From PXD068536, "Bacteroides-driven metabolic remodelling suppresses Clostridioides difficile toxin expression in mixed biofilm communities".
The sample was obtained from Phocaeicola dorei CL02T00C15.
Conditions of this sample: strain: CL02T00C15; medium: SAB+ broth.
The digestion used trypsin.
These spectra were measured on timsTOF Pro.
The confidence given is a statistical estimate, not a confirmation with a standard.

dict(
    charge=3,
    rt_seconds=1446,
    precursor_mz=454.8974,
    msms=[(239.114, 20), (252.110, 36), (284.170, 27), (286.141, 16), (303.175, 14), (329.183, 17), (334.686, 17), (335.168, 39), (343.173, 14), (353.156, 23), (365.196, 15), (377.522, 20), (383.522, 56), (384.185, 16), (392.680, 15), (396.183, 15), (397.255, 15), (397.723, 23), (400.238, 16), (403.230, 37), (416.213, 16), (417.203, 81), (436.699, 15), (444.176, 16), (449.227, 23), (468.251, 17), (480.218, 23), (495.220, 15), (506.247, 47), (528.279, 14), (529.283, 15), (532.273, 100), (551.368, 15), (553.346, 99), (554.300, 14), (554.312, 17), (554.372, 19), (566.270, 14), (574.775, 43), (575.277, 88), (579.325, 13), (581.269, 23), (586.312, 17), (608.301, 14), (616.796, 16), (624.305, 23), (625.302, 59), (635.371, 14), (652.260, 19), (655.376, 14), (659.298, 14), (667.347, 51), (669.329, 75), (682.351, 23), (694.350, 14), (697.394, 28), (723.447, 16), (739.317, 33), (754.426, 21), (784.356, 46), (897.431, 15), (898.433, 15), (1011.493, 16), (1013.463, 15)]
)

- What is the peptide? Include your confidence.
  LTHNLDHELDR
Confidence in the match: 99%
Also possible: n/a

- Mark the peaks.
  m/z 335.168: y5++
m/z 353.156: internal THN
m/z 365.196: internal HNL
m/z 383.522: y9+++
m/z 392.680: y6++
m/z 403.230: y3
m/z 416.213: b7++
m/z 417.203: y10+++
m/z 449.227: y7++
m/z 480.218: internal HNLD
m/z 495.220: internal LDHE
m/z 506.247: y8++
m/z 532.273: y4
m/z 566.270: y9-NH3++
m/z 574.775: y9++
m/z 579.325: b5
m/z 616.796: y10-NH3++
m/z 625.302: y10++
m/z 669.329: y5
m/z 694.350: b6
m/z 784.356: y6
m/z 897.431: y7
m/z 898.433: y7 M+1
m/z 1011.493: y8